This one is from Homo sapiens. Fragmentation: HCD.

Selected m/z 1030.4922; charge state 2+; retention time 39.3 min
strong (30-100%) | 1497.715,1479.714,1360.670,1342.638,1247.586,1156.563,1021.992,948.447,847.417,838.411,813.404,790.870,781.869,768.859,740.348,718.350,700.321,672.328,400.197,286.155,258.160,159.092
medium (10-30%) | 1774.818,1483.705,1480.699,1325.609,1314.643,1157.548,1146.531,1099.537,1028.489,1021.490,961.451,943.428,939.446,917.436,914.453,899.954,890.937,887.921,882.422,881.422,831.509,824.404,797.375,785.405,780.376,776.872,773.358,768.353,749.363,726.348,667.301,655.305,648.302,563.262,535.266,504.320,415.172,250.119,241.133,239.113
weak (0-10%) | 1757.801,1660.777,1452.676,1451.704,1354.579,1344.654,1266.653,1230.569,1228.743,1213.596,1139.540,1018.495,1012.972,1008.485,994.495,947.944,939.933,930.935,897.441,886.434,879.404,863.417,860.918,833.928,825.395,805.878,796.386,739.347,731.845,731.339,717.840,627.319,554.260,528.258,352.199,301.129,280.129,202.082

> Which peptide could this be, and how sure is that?
WVNYHLTNAGWHTISNF
Assignment confidence: almost certain, 99%
Close rivals: -

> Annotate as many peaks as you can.
280.129 [y2], 718.350 [y6], 961.451 [y8], 1146.531 [y10], 1247.586 [y11], 1360.670 [y12], 1497.715 [y13], 749.363 [y13^2], 1660.777 [y14], 1774.818 [y15], 887.921 [y15^2], 286.155 [b2], 400.197 [b3], 563.262 [b4], 700.321 [b5], 813.404 [b6], 914.453 [b7], 1028.489 [b8], 1099.537 [b9], 1156.563 [b10], 1342.638 [b11], 1479.714 [b12], 740.348 [b12^2], 790.870 [b13^2], 847.417 [b14^2], 890.937 [b15^2], 947.944 [b16^2], 886.434 [y7-18], 943.428 [y8-18], 1230.569 [y11-17], 672.328 [y12-17^2], 1480.699 [y13-17], 1757.801 [y15-17], 879.404 [y15-17^2], 796.386 [b6-17], 897.441 [b7-17], 1139.540 [b10-17], 1325.609 [b11-17], 731.339 [b12-18^2], 731.845 [b12-17^2], 781.869 [b13-18^2], 838.411 [b14-18^2], 882.422 [b15-17^2], 939.446 [b16-17^2], 258.160 [a2], 535.266 [a4], 785.405 [a6], 1314.643 [a11], 1451.704 [a12], 1021.490 [p-18^2], 1021.992 [p-17^2], 202.082 [internal SN], 239.113 [internal HT], 301.129 [internal YH], 352.199 [internal HLT], 415.172 [internal NYH], 528.258 [internal NYHL], 159.092 [immonium W]

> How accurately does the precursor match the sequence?
Expected m/z 1030.4923; deviation -0.1 ppm.

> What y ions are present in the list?
y2, y6, y8, y10, y11, y12, y13, y14 and y15.

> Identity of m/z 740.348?
The peak at m/z 740.348 is assigned to b12^2, which represents the first 12 residues (WVNYHLTNAGWH), charge 2+.